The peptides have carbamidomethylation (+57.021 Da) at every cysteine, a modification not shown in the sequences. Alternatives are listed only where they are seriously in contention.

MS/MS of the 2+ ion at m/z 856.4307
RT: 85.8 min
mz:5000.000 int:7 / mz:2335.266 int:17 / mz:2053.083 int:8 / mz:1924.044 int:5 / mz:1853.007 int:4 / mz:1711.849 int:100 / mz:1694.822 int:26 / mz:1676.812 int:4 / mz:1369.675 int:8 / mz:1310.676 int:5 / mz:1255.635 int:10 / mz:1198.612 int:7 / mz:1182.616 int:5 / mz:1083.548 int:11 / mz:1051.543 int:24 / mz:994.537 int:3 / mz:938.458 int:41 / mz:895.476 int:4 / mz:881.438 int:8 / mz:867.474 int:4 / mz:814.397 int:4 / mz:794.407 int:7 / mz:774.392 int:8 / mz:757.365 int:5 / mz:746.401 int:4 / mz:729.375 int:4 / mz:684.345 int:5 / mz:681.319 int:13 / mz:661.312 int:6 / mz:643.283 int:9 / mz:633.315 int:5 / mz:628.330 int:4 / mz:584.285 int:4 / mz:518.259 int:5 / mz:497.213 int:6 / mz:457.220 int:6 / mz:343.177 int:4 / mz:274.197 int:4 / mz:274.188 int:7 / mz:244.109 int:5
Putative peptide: WGVNGFLGSIYEDVR
ID confidence: secure, 99%
PTMs: none; Calculated mass: 1710.8366 Da; Precursor mass error: +6.0 ppm; Cleavages seen: 11 of 14; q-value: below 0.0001
Matched peaks: 274.188 [y2+] | 518.259 [y4+] | 681.319 [y5+] | 794.407 [y6+] | 881.438 [y7+] | 938.458 [y8+] | 1051.543 [y9+] | 1198.612 [y10+] | 1255.635 [y11+] | 1369.675 [y12+] | 244.109 [b2+] | 343.177 [b3+] | 457.220 [b4+] | 661.312 [b6+] | 774.392 [b7+] | 497.213 [b5-NH3+] | 757.365 [b7-NH3+] | 814.397 [b8-NH3+] | 633.315 [a6+] | 746.401 [a7+] | 1711.849 [parent+]

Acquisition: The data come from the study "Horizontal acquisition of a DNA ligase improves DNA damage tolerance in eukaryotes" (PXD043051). The sample under study is from Adineta vaga. Conditions of this sample: material: whole animal soluble protein extract. Digestion of the proteins employed trypsin. Instrument: timsTOF Pro.